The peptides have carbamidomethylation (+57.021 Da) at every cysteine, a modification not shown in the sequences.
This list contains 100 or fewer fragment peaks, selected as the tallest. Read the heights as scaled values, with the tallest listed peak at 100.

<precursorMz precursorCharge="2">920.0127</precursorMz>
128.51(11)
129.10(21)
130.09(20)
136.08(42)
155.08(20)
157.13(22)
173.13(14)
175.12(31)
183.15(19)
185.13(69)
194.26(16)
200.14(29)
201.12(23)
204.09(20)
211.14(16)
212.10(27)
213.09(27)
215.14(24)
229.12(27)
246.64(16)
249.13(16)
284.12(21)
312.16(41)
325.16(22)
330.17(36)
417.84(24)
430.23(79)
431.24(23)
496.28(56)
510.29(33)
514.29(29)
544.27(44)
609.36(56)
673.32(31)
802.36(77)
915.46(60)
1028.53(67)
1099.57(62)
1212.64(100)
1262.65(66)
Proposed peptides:
1) AIVETIIAIIEENPDAK | 0.99
PTMs: none
Elemental formula: C82H139N19O28
Monoisotopic mass: 1838.0037 Da
Precursor mass error: +3.9 ppm
Intensity explained: 73%
Bond coverage: 10 of 16
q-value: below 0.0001
Measured neutral mass: 1838.011 Da
Residues the ladder does not order: A1-I2, V3-T5, P14-K17
Fragment assignments: y1-18 (129.10) | y1-17 (130.09) | a2 (157.13) | b2 (185.13) | y2-18 (200.14) | y2-17 (201.12) | int NP (212.10) | int PD (213.09) | int TI (215.14) | int VE (229.12) | int PDA (284.12) | int VET-18 (312.16) | int VET (330.17) | y4 (430.23) | b5-18 (496.28) | b5 (514.29) | y5 (544.27) | b6-18 (609.36) | y6 (673.32) | y7 (802.36) | y8 (915.46) | y9 (1028.53) | y10 (1099.57) | y11 (1212.64)

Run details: The peptides come from proteins digested with trypsin. Frag. method: HCD.